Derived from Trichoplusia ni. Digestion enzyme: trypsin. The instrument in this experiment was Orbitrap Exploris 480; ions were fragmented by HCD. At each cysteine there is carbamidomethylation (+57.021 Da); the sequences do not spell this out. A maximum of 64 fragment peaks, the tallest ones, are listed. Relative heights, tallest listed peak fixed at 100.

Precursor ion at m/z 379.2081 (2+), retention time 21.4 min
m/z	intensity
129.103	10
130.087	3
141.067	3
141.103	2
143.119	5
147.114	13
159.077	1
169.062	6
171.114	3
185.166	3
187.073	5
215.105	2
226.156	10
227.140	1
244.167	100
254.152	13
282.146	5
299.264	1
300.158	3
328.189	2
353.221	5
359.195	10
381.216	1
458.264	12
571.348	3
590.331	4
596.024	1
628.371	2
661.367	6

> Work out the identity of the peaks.
* 244.167 = y2
* 147.114 = y1
* 458.264 = y4
* 226.156 = y2-H2O
* 129.103 = y1-H2O
* 359.195 = y3
* 169.062 = b2-H2O
* 282.146 = b3-H2O
* 187.073 = b2
* 143.119 = GI-CO internal
* 171.114 = GI internal
* 300.158 = b3
* 571.348 = y5
* 130.087 = y1-NH3
* 215.105 = VD internal
* 328.189 = IVD internal
* 628.371 = y6
* 381.216 = b4-H2O
* 227.140 = y2-NH3
* 159.077 = a2

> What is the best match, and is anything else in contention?
EGIVDPK
Posterior probability: 99%

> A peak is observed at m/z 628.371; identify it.
The ion y6 accounts for m/z 628.371: the last 6 residues (GIVDPK), charge 1+.

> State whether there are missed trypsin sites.
None.

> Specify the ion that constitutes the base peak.
The ion observed at m/z 244.167 is y2. It represents the last 2 residues (PK), charge 1+.

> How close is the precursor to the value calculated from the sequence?
The error is -0.2 ppm, given a calculated m/z of 379.2082.